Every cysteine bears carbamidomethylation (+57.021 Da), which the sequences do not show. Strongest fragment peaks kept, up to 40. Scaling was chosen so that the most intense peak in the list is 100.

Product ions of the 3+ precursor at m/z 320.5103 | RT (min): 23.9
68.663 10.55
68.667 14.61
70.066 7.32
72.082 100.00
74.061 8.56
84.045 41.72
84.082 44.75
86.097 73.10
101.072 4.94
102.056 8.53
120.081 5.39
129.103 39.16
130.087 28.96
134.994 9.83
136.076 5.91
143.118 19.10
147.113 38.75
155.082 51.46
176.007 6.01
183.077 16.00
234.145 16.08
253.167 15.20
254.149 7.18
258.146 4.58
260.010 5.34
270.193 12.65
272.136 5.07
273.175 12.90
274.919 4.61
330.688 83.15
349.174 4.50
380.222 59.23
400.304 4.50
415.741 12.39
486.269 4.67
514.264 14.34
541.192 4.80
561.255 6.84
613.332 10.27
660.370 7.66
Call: EAVDRLEK
Conf.: firm, 99%
Other candidates: nothing close
Chemical formula: C40H70N12O15; Monoisotopic mass: 958.5084 Da; Error: +0.7 ppm; Intensity explained: 74%; Bond coverage: 5 of 7; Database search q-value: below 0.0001; Protein match: Glutamyl-tRNA(Gln) amidotransferase subunit C, mitochondrial (Gatc, Q8CBY0); Residues the ladder does not order: R5-E7
Peaks accounted for: 72.082 immonium V, 74.061 y1(2+), 84.045 immonium E-H2O, 84.082 immonium K-NH3, 86.097 immonium L/I, 102.056 a1, 129.103 y1-H2O, 130.087 y1-NH3, 147.113 y1, 183.077 b2-H2O, 258.146 y2-H2O, 270.193 RL internal, 272.136 DR internal, 273.175 y4(2+), 330.688 y5(2+), 380.222 y6(2+), 415.741 y7(2+), 514.264 DRLE internal, 660.370 y5

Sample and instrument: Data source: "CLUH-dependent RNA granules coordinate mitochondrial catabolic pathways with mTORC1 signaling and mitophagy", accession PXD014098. Taxonomy: Mus musculus. enzyme=trypsin. Instrument and fragmentation method: Q Exactive, HCD.